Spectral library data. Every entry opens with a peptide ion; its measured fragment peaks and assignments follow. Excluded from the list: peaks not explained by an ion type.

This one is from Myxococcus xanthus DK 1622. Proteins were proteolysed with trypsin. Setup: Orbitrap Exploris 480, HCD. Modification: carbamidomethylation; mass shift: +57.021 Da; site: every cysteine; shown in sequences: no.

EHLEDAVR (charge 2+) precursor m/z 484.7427
251.151	5	internal-HL
267.109	48	b2
274.188	5	y2
345.226	22	y3
362.183	12	b3-H2O
380.193	14	b3
420.222	38	y7²⁺
460.252	18	y4
475.738	48	parent-H2O²⁺
589.294	50	y5
606.253	5	b5-H2O
702.378	100	y6
Match probability: 0.99